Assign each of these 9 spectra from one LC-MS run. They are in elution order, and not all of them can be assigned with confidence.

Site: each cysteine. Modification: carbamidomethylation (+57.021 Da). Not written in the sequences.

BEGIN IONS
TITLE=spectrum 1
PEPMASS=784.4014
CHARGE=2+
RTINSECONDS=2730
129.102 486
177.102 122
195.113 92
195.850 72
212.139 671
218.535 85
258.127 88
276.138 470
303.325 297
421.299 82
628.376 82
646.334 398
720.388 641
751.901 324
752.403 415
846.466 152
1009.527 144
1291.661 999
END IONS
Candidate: KM(ox)PGQYGNTQVTVK picked at isotope +1 (weak, 60%)
Explained peaks: 129.102 (y1-H2O); 212.139 (b2-CH4SO); 258.127 (b2-H2O); 276.138 (b2); 646.334 (y12++); 751.901 (precursor-CH4SO++); 752.403 (precursor-CH4SO++ iso1); 846.466 (y8); 1009.527 (y9); 1291.661 (y12)

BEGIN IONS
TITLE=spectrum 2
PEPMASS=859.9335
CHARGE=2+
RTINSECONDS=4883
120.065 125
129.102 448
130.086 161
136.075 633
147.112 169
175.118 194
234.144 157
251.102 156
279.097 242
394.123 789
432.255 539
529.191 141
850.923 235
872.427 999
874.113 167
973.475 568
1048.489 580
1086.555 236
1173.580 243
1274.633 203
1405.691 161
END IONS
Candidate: none found

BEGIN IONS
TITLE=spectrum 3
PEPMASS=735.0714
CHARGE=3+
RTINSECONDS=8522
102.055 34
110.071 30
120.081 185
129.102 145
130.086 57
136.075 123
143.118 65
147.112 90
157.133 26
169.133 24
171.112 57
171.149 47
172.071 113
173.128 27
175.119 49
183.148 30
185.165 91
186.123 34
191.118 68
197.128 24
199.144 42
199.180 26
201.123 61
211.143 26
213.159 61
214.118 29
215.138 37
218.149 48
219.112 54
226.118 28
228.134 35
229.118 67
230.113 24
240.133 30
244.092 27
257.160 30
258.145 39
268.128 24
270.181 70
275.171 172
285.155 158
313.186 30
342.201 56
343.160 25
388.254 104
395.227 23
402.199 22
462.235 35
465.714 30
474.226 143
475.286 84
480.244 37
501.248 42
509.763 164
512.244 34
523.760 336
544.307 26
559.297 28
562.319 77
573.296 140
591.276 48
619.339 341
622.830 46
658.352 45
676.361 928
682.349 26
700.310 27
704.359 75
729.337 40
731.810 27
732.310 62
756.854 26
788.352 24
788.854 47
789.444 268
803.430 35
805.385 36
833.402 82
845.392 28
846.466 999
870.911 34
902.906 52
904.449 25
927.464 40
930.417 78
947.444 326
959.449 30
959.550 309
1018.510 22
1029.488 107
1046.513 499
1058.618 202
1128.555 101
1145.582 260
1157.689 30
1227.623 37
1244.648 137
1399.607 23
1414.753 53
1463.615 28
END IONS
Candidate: PEHRRGLVQLIDASGLWQK (very weak, 25%)
Explained peaks: 102.055 (E immonium); 110.071 (H immonium); 129.102 (y1-H2O); 130.086 (y1-NH3); 147.112 (y1); 257.160 (y2-H2O); 258.145 (y2-NH3); 270.181 (int. GLV); 275.171 (y2); 342.201 (int. LID); 658.352 (b5-H2O); 676.361 (b5); 846.466 (b7); 904.449 (y8)

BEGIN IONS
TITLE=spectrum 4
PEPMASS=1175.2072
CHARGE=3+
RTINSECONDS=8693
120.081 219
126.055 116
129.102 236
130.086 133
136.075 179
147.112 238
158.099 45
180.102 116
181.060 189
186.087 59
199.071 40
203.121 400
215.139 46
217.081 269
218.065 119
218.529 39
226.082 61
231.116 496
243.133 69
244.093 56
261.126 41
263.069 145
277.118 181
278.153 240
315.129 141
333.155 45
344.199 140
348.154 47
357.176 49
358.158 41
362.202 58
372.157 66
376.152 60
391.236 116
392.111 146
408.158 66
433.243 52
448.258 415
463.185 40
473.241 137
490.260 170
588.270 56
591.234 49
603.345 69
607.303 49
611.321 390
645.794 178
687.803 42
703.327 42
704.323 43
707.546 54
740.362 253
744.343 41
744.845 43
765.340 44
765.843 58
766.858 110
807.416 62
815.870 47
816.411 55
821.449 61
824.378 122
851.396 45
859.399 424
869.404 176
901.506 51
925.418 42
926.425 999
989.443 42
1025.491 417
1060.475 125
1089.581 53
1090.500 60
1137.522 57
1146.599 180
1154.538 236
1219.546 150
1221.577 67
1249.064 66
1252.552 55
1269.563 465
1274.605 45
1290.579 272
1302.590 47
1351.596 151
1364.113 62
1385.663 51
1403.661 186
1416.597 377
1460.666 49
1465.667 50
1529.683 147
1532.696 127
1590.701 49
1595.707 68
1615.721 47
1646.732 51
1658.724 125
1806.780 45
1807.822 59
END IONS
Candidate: MVIEEGTSKEEAIEN(deam)AFEVMDEVAEEYGLMK picked at isotope +2 (weak, 60%) / MVIEEGTSKEEAIENAFEVMDEVAEEYGLMK picked at isotope +3 (very weak, 30%)
A deamidated peptide is hard to tell from a heavier isotope of the unmodified one.
Explained peaks (best match): 120.081 (F immonium); 129.102 (y1-H2O); 130.086 (y1-NH3); 136.075 (Y immonium); 147.112 (y1); 203.121 (a2); 231.116 (b2); 261.126 (y2-NH3); 278.153 (y2); 344.199 (b3); 348.154 (int. AFE); 358.158 (int. IEN(deam)); 391.236 (y3); 448.258 (y4); 473.241 (b4); 611.321 (y5); 740.362 (y6); 851.396 (y7-H2O); 869.404 (y7); 1460.666 (y26++)

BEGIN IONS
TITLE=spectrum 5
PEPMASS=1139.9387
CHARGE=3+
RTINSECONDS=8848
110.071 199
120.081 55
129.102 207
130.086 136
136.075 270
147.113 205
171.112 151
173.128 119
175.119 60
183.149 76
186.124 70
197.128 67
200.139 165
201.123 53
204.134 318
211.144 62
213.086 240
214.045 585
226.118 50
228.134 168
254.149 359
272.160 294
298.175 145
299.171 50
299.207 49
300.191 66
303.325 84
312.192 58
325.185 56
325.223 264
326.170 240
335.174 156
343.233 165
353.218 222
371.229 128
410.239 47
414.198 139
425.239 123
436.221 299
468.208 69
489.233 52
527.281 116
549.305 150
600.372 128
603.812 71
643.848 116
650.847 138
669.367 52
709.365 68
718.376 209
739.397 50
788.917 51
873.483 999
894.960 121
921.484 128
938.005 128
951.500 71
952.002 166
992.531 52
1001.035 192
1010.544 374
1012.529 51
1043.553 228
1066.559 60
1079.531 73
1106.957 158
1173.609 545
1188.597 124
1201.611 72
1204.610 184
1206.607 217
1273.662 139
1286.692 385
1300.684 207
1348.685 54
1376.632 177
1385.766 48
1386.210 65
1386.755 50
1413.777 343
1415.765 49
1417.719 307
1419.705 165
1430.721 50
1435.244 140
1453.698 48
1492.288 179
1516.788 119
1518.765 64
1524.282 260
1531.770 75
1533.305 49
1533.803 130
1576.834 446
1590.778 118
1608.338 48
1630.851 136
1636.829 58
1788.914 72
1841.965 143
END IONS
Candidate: no confident match

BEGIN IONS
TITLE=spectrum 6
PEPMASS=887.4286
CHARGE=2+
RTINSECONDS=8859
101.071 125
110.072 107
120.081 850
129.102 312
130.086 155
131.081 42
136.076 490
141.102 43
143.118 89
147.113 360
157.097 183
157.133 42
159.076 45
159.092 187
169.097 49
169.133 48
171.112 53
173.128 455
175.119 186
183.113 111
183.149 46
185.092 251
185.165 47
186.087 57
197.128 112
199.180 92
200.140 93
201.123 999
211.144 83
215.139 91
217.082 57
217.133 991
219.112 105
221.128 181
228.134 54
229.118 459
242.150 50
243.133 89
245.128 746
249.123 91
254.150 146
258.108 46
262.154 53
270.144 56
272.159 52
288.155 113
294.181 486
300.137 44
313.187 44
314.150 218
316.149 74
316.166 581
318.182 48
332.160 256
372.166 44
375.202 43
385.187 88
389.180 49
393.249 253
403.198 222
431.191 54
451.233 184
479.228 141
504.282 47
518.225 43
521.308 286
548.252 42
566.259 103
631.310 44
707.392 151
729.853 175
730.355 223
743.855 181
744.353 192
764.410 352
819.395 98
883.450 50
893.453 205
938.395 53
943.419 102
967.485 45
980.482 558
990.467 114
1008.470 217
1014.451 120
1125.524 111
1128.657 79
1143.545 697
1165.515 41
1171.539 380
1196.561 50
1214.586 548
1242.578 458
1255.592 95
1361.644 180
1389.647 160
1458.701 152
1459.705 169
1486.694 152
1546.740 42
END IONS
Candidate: SLS(fo)PFAYSEGWQVFK (very weak, 35%) / SLSPFAYS(fo)EGWQVFK (very weak, 20%) / S(fo)LSPFAYSEGWQVFK (very weak, 10%)
Localization is not certain.
Explained peaks (best match): 101.071 (Q immonium); 120.081 (F immonium); 129.102 (y1-H2O); 130.086 (y1-NH3); 136.076 (Y immonium); 147.113 (y1); 159.092 (W immonium); 173.128 (a2); 183.113 (b2-H2O); 200.140 (int. QV-CO); 201.123 (b2); 217.082 (int. SE); 217.133 (int. PF-CO); 219.112 (int. FA); 228.134 (int. QV); 229.118 (int. LS(fo)); 245.128 (int. PF); 288.155 (a3); 294.181 (y2); 316.149 (b3); 316.166 (int. PFA); 372.166 (int. GWQ); 375.202 (int. QVF); 393.249 (y3); 431.191 (int. S(fo)PFA); 479.228 (int. PFAY); 504.282 (y4-NH3); 521.308 (y4); 566.259 (int. PFAYS); 631.310 (b6); 707.392 (y5); 729.853 (y12++); 730.355 (y12++ iso1); 764.410 (y6); 893.453 (y7); 980.482 (y8); 1125.524 (y9-H2O); 1143.545 (y9); 1196.561 (y10-H2O); 1214.586 (y10); 1361.644 (y11); 1458.701 (y12); 1459.705 (y12 iso1)

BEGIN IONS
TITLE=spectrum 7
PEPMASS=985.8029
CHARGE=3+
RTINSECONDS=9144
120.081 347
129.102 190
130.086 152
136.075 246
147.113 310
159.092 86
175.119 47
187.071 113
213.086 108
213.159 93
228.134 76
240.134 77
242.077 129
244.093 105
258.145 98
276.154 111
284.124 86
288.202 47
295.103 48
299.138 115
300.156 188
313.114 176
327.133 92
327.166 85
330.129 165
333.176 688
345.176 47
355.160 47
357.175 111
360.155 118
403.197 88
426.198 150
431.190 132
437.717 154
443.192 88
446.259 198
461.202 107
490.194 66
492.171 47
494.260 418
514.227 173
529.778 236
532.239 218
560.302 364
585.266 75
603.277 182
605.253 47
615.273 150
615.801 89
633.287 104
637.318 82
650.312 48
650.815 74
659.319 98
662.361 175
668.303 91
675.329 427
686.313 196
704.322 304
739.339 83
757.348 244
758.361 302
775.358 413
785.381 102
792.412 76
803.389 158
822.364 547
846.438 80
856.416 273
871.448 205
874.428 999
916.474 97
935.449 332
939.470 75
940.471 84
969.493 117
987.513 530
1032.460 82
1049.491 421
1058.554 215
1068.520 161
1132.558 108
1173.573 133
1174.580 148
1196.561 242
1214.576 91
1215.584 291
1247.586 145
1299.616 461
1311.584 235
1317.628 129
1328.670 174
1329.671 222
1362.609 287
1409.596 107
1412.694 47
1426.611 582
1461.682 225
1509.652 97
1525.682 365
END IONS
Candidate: APDFTSAAVLADGTIVDDFNLKSHIDGK and a calcium ion in place of two protons (+37.947 Da), position not fixed by the fragments (very weak, 35%)
Explained peaks: 120.081 (F immonium); 129.102 (y1-H2O); 130.086 (y1-NH3); 147.113 (y1); 244.093 (int. ADG); 284.124 (b3); 330.129 (int. VDD); 357.175 (int. LADG); 360.155 (int. PDF); 403.197 (a4); 431.190 (b4); 492.171 (int. DDFN); 514.227 (b5-H2O); 532.239 (b5); 822.364 (y7); 935.449 (y8); 1032.460 (y9-NH3); 1049.491 (y9); 1196.561 (y10); 1299.616 (b14-H2O); 1311.584 (y11); 1317.628 (b14); 1409.596 (y12-NH3); 1412.694 (b15-H2O); 1426.611 (y12); 1525.682 (y13)

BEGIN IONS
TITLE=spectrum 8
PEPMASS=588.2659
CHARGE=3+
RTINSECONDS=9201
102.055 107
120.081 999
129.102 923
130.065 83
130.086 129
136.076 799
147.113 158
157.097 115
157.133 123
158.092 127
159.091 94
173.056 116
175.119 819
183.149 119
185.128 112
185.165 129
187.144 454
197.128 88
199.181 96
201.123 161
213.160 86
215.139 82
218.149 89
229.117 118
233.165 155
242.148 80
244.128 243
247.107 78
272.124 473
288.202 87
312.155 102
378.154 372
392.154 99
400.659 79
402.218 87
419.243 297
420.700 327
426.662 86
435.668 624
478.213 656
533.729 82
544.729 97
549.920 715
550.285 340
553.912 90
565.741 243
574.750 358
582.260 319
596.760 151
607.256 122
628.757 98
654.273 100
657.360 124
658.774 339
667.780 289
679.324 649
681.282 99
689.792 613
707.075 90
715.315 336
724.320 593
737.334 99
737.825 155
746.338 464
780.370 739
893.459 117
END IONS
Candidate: DGVIADFNITEMMIR with a calcium ion in place of two protons (+37.947 Da); the site is not settled (strong, 90%)
Explained peaks: 102.055 (E immonium); 120.081 (F immonium); 158.092 (y1-NH3); 173.056 (b2); 175.119 (y1); 244.128 (a3); 272.124 (b3); 288.202 (y2); 402.218 (y3-NH3); 419.243 (y3); 549.920 (y14+++); 550.285 (y4); 582.260 (precursor-H2O+++); 654.273 (y10++); 679.324 (y5); 681.282 (y11-NH3++); 689.792 (y11++); 737.334 (y12-H2O++); 737.825 (y12-NH3++); 746.338 (y12++); 780.370 (y6); 893.459 (y7)

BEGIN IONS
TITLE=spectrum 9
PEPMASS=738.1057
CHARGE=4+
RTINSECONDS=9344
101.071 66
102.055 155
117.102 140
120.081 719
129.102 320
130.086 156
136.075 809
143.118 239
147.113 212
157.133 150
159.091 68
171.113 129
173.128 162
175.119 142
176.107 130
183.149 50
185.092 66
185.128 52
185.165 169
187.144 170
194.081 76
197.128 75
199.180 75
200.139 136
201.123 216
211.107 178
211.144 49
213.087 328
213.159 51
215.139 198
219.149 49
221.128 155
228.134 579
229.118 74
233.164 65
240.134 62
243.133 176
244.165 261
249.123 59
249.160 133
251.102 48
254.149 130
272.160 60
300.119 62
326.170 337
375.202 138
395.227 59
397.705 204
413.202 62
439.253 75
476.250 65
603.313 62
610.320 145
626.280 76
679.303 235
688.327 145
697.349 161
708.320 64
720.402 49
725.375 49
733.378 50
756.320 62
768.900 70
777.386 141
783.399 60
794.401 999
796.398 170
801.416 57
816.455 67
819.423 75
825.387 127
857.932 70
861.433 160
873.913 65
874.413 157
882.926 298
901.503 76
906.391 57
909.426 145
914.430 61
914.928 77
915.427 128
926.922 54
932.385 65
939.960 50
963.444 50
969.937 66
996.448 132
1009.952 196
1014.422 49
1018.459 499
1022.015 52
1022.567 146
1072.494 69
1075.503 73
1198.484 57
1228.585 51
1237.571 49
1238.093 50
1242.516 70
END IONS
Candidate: VQFTPDLLPSDIIGTEIYDPSTNTFK and a calcium ion in place of two protons (+37.947 Da), position not fixed by the fragments (strong, 90%)
Explained peaks: 101.071 (Q immonium); 102.055 (E immonium); 120.081 (F immonium); 129.102 (y1-H2O); 130.086 (y1-NH3); 136.075 (Y immonium); 143.118 (int. IG-CO); 147.113 (y1); 171.113 (int. IG); 183.149 (int. LP-CO); 185.092 (int. PS); 200.139 (a2); 201.123 (int. DL-CO); 211.107 (b2-NH3); 211.144 (int. LP); 213.087 (int. PD); 215.139 (int. EI-CO); 221.128 (int. FT-CO); 228.134 (b2); 229.118 (int. DL); 243.133 (int. EI); 249.123 (int. FT); 254.149 (int. IGT-H2O); 272.160 (int. IGT); 300.119 (int. DPS); 326.170 (int. PDL); 375.202 (b3); 395.227 (y3); 397.705 (y7++); 439.253 (int. PDLL); 476.250 (b4); 610.320 (y5); 688.327 (b6); 697.349 (y6); 777.386 (y7-NH3); 783.399 (b7-H2O); 794.401 (y7); 801.416 (b7); 909.426 (y8); 969.937 (y17++); 1009.952 (y18-NH3++); 1018.459 (y18++); 1072.494 (y9); 1228.585 (y22-H2O++); 1237.571 (y22++)

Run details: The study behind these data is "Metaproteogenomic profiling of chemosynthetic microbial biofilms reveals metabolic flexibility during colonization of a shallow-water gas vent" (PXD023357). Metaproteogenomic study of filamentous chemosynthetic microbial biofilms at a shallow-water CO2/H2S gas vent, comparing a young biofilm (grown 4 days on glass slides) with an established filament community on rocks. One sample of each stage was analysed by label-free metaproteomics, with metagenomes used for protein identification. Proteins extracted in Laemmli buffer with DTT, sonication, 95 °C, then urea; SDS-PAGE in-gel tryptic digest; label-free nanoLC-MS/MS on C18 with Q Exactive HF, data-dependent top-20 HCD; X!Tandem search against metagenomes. Recorded for this sample: organism: microbial mat metagenome (Epsilon- and Gammaproteobacteria); material: filamentous microbial biofilm; setting: shallow-water marine gas vent, about 3 m depth; extract: total protein, Laemmli buffer and urea, in-gel trypsin digest; method: label-free nanoLC-MS/MS, C18, Q Exactive HF, data-dependent acquisition. Protease used: trypsin.